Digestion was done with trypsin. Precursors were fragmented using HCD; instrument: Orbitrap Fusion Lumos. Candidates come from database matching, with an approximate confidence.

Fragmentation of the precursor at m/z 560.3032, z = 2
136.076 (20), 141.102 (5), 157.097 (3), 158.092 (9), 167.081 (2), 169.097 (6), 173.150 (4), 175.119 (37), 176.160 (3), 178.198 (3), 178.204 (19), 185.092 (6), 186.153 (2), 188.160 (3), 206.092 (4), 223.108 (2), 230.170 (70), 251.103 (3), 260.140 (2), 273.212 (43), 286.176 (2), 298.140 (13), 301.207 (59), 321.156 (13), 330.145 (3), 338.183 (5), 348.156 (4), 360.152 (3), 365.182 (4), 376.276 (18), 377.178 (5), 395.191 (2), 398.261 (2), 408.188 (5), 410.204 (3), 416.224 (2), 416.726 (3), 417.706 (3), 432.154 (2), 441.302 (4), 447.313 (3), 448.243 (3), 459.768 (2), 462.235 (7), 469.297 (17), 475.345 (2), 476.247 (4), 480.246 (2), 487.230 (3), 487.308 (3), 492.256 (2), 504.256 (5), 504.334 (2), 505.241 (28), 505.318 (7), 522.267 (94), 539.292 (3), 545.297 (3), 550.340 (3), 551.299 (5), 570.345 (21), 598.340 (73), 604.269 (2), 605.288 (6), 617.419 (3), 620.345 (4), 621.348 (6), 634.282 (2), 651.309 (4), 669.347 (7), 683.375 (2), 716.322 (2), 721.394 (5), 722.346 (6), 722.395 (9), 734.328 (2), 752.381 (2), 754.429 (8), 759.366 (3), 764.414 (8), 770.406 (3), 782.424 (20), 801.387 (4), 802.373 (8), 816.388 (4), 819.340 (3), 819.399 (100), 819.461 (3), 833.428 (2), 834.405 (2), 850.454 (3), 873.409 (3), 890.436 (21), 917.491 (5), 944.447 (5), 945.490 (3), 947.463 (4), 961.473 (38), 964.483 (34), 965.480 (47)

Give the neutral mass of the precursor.
(m/z − 1.00728) × 2 = 1118.592 Da.

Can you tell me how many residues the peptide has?
8 residues.

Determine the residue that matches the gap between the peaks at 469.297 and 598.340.
The gap comes to 129.043. The residue that fits is glutamate (E), residue mass 129.043.

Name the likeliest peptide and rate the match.
[TMT6plex]-APAEPSYR
Assignment confidence: very strong, 99%
Competing matches: none found

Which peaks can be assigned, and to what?
819.40 y(7), 522.27 y(4), 598.34 b(4), 230.17 whole tag, 301.21 b(1), 273.21 a(1), 175.12 y(1), 505.24 y(4)-NH3, 570.35 a(4), 782.42 b(6), 136.08 imm. Y, 469.30 b(3), 321.16 y(2)-NH3, 298.14 PAE internal, 158.09 y(1)-NH3, 802.37 y(7)-NH3, 754.43 a(6), 764.41 b(6)-H2O, 185.09 PS internal, 722.35 y(6), 169.10 PA internal, 551.30 precursor-H2O(2+), 917.49 a(7), 141.10 PA-CO internal, 504.26 y(4)-H2O, 338.18 y(2), 408.19 y(3)-NH3, 441.30 a(3), 348.16 PSY internal, 801.39 y(7)-H2O, 651.31 y(5), 330.15 PSY-H2O internal, 945.49 b(7), 410.20 y(7)(2+), 251.10 SY internal, 157.10 PS-CO internal, 167.08 PS-H2O internal, 223.11 SY-CO internal, 398.26 b(2), 395.19 PAEP internal, 634.28 y(5)-NH3

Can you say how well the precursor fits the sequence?
Expected m/z 560.3034; deviation -0.4 ppm.

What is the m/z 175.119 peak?
m/z 175.119 is identified as y(1), representing the last residue (R), charge 1+.